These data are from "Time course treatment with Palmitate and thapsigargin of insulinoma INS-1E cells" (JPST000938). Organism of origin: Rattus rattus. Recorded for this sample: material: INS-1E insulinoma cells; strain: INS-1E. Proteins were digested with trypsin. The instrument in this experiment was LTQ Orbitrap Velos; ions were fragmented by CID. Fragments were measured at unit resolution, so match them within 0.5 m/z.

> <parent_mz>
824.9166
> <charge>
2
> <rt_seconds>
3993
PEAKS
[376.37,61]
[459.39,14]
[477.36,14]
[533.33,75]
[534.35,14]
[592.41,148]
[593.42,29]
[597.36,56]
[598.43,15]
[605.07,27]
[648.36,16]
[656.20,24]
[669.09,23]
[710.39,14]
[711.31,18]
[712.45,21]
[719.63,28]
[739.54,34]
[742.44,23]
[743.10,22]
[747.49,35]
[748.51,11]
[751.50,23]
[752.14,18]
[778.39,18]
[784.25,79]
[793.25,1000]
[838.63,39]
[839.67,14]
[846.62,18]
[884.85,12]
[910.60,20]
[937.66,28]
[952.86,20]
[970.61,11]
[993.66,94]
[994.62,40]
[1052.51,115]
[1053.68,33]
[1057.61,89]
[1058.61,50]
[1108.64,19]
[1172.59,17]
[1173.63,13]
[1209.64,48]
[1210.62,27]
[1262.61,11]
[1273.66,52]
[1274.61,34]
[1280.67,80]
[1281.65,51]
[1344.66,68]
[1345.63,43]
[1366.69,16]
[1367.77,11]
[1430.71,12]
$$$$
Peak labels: [(597.36, "y5"), (712.45, "y6 +D"), (910.60, "y8 +VV"), (1057.61, "y9 +F"), (1273.66, "y11 +TD"), (376.37, "b1 +[iTRAQ8plex]-A"), (477.36, "b2 +T"), (592.41, "b3 +D"), (739.54, "b4 +F"), (838.63, "b5 +V"), (937.66, "b6 +V"), (1052.51, "b7 +D"), (742.44, "b11^2"), (459.39, "b2-H2O"), (593.42, "b3 13C"), (598.43, "y5 13C"), (839.67, "b5 13C"), (1053.68, "b7 13C"), (1058.61, "y9 13C"), (1274.61, "y11 13C")]
Peptide call: [iTRAQ8plex]-ATDFVVDRAGM[Oxidation]F (0.99)
Modified residues: an iTRAQ 8-plex tag on the N-terminus and oxidation on M11
Calculated mass: 1647.8233 Da
Intensity explained: 30%
Backbone bonds with an ion: 8 of 11
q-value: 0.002
Precursor neutral mass: 1647.819 Da
Peptide ends: one end was not made by the enzyme
Order not shown by the fragments: R8-M11